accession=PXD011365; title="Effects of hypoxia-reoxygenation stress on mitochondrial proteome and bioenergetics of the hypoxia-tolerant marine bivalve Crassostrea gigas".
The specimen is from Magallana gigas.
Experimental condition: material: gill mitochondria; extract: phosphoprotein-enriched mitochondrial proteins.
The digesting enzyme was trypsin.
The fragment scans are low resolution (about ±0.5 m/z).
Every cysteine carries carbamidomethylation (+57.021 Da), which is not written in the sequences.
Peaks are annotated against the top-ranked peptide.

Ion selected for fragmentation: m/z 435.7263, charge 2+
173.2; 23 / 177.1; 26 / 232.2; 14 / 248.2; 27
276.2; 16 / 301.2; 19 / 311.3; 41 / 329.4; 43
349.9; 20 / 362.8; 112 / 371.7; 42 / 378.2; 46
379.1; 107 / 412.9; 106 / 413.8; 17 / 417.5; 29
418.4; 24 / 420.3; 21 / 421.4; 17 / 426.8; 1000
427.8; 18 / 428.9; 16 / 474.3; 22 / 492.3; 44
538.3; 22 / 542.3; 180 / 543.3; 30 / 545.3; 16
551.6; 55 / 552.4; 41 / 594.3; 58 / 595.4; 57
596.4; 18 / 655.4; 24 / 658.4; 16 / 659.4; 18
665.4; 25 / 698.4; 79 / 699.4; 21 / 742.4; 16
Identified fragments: 232.2: y2, 379.1: y3, 542.3: y4, 655.4: y5, 371.7: y6^2, 492.3: b5, 362.8: y6-H2O^2, 311.3: b4-H2O, 474.3: b5-H2O, 426.8: precursor-H2O^2, 543.3: y4 M+1
Likeliest peptide: AGSLYFGR
Confidence: 0.99
Lower-ranked matches: none found
Formula: C40H59N11O11
Precursor mass error: -1.7 ppm
Explained intensity: 64%
From protein: NADH dehydrogenase [ubiquinone] 1 alpha subcomplex subunit 8 (A0A8W8N8P8)
Position in protein: 29-36
Protein's organism: Magallana gigas
Residues whose order the peaks leave open: A1-G2, G7-R8